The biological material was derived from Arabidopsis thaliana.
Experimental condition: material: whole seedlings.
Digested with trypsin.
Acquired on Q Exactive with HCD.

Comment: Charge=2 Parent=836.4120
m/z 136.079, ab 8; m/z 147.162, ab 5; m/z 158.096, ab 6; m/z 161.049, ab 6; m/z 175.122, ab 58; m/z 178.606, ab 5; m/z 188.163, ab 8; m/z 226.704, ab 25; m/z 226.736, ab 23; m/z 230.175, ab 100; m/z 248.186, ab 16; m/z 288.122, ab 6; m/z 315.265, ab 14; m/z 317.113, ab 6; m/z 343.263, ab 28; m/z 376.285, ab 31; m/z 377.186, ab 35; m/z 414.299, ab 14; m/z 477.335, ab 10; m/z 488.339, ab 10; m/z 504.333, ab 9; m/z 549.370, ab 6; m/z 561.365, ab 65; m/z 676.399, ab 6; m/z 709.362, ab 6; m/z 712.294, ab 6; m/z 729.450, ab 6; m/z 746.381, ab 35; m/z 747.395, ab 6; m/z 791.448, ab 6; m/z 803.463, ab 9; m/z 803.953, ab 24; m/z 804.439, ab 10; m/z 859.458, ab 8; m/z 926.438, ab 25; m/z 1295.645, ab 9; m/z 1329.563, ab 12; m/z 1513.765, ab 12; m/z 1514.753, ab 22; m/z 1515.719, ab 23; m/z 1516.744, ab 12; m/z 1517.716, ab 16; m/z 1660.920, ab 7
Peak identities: 175.122 is y1 +R, 377.186 is y3 +SD, 712.294 is y6 +GYD, 926.438 is y8 +LT, 1329.563 is y12, 343.263 is b1 +(tmt)-L, 414.299 is b2 +A, 746.381 is b5 +C(cam)GD, 859.458 is b6 +L, 1295.645 is b10, 158.096 is y1-NH3, 315.265 is a1, 136.079 is immonium Y, 230.175 is intact tag, 747.395 is b5+i
Putative peptide: (tmt)-LAC(cam)GDLTGYDSDR (high)
Calculated mass: 1670.7773 Da; Mass error: +19.2 ppm; Share of listed intensity explained: 48%; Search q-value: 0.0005; Cleavage: one end was not made by the enzyme; Residues whose order the peaks leave open: C3-D5, G8-D10, S11-D12